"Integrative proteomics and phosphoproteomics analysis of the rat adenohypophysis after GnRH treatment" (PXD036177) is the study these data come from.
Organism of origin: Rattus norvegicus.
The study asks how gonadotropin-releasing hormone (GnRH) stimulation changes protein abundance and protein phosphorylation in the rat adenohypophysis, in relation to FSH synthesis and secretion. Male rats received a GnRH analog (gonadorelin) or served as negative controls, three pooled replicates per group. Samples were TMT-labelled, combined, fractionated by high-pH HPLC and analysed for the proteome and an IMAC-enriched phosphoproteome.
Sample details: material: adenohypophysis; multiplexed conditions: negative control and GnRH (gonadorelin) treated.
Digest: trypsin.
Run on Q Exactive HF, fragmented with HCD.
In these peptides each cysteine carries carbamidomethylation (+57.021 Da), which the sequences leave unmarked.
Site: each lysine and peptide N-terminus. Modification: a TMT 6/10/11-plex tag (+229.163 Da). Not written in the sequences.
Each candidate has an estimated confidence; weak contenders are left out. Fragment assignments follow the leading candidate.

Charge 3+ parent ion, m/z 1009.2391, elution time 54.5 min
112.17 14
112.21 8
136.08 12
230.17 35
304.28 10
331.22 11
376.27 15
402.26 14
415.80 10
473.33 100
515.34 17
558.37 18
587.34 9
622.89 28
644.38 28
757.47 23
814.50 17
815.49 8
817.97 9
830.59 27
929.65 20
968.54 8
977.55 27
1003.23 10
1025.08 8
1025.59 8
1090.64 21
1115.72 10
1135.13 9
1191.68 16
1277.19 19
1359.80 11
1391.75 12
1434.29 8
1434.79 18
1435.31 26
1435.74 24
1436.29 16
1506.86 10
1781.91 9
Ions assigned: 473.33 [y2]; 230.17 [cleaved tag]; 622.89 [y6++]; 644.38 [b4]; 977.55 [b7]; 830.59 [y3]; 757.47 [b5]; 1090.64 [b8]; 929.65 [y4]; 1277.19 [b18++]; 558.37 [y5++]; 515.34 [b3]; 814.50 [b6]; 1191.68 [b9]; 376.27 [y1]; 402.26 [b2]; 1391.75 [b11]; 136.08 [immonium Y]; 1359.80 [y7]; 331.22 [b1]; 1506.86 [y8]; 1115.72 [y5]; 415.80 [y3++]; 1003.23 [parent-H2O+++]; 1781.91 [b14]; 1135.13 [y15++]; 817.97 [y9++]; 1025.08 [y13++]; 968.54 [y12++]
Top candidate: TAIELGYLTAEQFDEWVKPK
Certainty: 99%
Mods: only the fixed ones
Matched intensity: 79%
Bonds covered: 18 of 19
Source protein: Fumarate hydratase, mitochondrial (Fh, P14408)
Taxon: Rattus norvegicus
Observed mass: 3024.695 Da
Specificity: one end was not made by the enzyme